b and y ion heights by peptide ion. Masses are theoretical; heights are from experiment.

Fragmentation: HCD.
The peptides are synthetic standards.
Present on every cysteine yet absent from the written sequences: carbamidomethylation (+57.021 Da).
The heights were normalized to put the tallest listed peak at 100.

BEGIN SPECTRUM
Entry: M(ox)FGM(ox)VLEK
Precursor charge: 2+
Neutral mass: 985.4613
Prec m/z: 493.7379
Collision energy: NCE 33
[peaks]
147.113(100) y(1)
276.155(26) y(2)
295.111(10) b(2)
352.133(11) b(3)
389.239(26) y(3)
420.220(5) y(7)++
488.308(15) y(4)
499.168(8) b(4)
598.236(6) b(5)
635.343(11) y(5)
692.365(57) y(6)
839.433(18) y(7)
END SPECTRUM

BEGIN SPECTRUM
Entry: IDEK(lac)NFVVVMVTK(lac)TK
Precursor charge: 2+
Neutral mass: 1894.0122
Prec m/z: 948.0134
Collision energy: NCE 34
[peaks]
147.113(16) y(1)
229.118(34) b(2)
248.160(14) y(2)
358.161(21) b(3)
448.277(30) y(3)
509.266(5) b(8)++
549.324(57) y(4)
558.277(13) b(4)
648.393(34) y(5)
672.320(11) b(5)
779.433(48) y(6)
819.388(11) b(6)
878.502(67) y(7)
918.457(7) b(7)
977.570(100) y(8)
1017.525(5) b(8)
1076.638(69) y(9)
1223.707(36) y(10)
1337.750(37) y(11)
END SPECTRUM

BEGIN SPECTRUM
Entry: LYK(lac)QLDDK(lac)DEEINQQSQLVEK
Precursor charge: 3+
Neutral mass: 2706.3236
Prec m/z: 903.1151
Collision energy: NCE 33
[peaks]
147.113(56) y(1)
276.155(55) y(2)
375.224(44) y(3)
477.271(100) b(3)
488.308(38) y(4)
605.329(24) b(4)
703.398(37) y(6)
718.413(29) b(5)
831.457(60) y(7)
833.440(25) b(6)
959.516(32) y(8)
1073.559(99) y(9)
1263.610(25) b(9)
END SPECTRUM

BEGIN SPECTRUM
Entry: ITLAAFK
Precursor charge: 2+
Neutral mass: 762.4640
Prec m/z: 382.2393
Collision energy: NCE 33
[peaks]
147.113(69) y(1)
215.139(51) b(2)
294.181(100) y(2)
365.218(57) y(3)
436.255(69) y(4)
549.340(48) y(5)
650.387(63) y(6)
END SPECTRUM

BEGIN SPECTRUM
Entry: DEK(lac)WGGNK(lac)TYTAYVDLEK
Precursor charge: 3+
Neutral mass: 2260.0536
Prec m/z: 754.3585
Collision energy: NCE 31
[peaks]
147.113(26) y(1)
245.077(12) b(2)
276.155(23) y(2)
302.171(6) y(5)++
389.239(35) y(3)
419.221(4) y(7)++
445.193(100) b(3)
504.266(34) y(4)
530.241(27) b(8)++
551.277(3) y(9)++
580.765(2) b(9)++
603.335(26) y(5)
631.272(27) b(4)
688.294(4) b(5)
766.398(46) y(6)
837.435(28) y(7)
879.404(1) b(14)++
938.483(53) y(8)
1059.474(3) b(8)
1073.521(4) y(17)++
1101.546(31) y(9)
1202.594(24) y(10)
END SPECTRUM

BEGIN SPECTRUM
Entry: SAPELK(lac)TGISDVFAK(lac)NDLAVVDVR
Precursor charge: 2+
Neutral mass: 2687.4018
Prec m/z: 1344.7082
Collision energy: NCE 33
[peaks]
159.076(1) b(2)
175.119(15) y(1)
256.129(2) b(3)
274.187(100) y(2)
385.172(11) b(4)
389.214(19) y(3)
488.283(15) y(4)
498.256(11) b(5)
587.351(15) y(5)
658.388(16) y(6)
698.372(15) b(6)
771.472(25) y(7)
799.420(3) b(7)
856.441(5) b(8)
886.499(10) y(8)
969.525(4) b(9)
1000.542(22) y(9)
1056.557(1) b(10)
1200.658(20) y(10)
1257.652(1) b(23)++
1265.674(2) y(22)++
1270.652(1) b(12)
1271.695(26) y(11)
1418.764(33) y(12)
1517.832(17) y(13)
1632.859(10) y(14)
1719.891(37) y(15)
1832.975(5) y(16)
1889.997(18) y(17)
1991.044(18) y(18)
END SPECTRUM

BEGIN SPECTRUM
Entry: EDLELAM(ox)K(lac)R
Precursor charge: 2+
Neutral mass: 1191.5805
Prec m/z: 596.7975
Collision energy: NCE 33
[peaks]
175.119(46) y(1)
245.077(58) b(2)
297.157(6) y(4)++
353.699(4) y(5)++
358.161(21) b(3)
375.235(15) y(2)
487.203(9) b(4)
522.270(41) y(3)
593.308(100) y(4)
706.392(83) y(5)
835.434(51) y(6)
948.518(9) y(7)
END SPECTRUM

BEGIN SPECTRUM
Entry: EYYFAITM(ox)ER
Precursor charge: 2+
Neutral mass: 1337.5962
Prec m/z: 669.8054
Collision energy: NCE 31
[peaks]
175.119(46) y(1)
293.113(78) b(2)
304.162(6) y(2)
442.221(2) y(7)++
451.197(16) y(3)
456.177(14) b(3)
552.245(58) y(4)
603.245(4) b(4)
665.329(63) y(5)
674.282(2) b(5)
736.366(100) y(6)
883.434(73) y(7)
1035.449(2) b(8)
1046.498(31) y(8)
1209.561(1) y(9)
END SPECTRUM

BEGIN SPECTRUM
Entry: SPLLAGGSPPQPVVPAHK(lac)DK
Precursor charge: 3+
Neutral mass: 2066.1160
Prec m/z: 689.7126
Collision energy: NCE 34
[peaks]
147.113(6) y(1)
185.092(17) b(2)
262.140(2) y(2)
298.176(35) b(3)
300.161(2) y(4)++
384.206(11) y(6)++
411.260(14) b(4)
433.740(4) y(7)++
462.256(11) y(3)
482.297(13) b(5)
531.801(6) y(9)++
539.319(3) b(6)
596.340(8) b(7)
599.315(17) y(4)
644.356(2) y(11)++
670.352(6) y(5)
683.372(32) b(8)
692.883(43) y(12)++
767.405(100) y(6)
780.425(5) b(9)
828.939(2) y(16)++
866.473(27) y(7)
877.478(1) b(10)
903.499(5) b(18)++
965.541(5) y(8)
1005.536(13) b(11)
1062.594(75) y(9)
1287.706(11) y(11)
1384.758(2) y(12)
END SPECTRUM